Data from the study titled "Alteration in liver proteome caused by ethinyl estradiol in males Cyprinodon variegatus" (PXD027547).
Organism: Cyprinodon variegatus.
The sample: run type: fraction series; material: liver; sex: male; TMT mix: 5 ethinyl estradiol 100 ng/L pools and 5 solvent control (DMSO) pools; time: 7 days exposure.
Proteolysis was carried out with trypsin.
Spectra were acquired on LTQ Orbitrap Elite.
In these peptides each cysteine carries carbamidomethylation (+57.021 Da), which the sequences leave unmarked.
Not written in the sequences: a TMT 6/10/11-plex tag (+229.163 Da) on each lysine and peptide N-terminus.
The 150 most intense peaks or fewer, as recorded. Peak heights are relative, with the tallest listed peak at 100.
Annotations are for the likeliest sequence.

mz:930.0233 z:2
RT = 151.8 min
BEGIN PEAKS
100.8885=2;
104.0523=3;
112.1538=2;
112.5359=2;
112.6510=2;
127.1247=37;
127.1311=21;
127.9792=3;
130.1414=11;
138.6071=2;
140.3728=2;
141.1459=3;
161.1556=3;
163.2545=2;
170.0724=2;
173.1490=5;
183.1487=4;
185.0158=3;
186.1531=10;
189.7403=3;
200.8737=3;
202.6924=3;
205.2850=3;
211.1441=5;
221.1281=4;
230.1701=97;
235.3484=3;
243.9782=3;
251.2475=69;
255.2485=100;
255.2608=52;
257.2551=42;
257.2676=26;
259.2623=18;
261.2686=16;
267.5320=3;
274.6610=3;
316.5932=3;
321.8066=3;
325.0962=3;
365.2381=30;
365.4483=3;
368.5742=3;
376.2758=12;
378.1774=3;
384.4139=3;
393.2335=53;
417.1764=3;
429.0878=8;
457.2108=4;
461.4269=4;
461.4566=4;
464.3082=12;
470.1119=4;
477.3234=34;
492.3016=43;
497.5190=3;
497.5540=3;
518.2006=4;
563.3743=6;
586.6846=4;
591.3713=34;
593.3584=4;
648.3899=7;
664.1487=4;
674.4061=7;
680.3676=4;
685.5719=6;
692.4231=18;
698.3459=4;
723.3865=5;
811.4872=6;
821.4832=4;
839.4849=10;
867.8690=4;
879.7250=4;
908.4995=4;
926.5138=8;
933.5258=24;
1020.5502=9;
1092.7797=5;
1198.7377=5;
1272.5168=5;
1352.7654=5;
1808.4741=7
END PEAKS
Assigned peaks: 376.2758 is y1, 477.3234 is y2, 723.3865 is y4, 933.5258 is y6, 1020.5502 is y7, 393.2335 is b1, 492.3016 is b2, 591.3713 is b3, 692.4231 is b4, 839.4849 is b5, 926.5138 is b6, 674.4061 is b4-H2O, 821.4832 is b5-H2O, 908.4995 is b6-H2O, 365.2381 is a1, 464.3082 is a2, 563.3743 is a3, 811.4872 is a5, 457.2108 is PLMD internal, 104.0523 is immonium M, 230.1701 is intact tag, 127.1247 is reporter ion, 127.1311 is reporter ion, 130.1414 is reporter ion
Peptide: YVVTFSPLMDTK (prob. 0.99)
Modifications: only the fixed ones
Calculated mass: 1858.0316 Da
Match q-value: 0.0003
Protein match: Eukaryotic translation initiation factor 3 subunit B (EIF3B, A0A3Q2FXZ0)
Organism: Cyprinodon variegatus
Measured neutral mass: 1858.032 Da
Residues the ladder does not order: P7-L8, M9-D10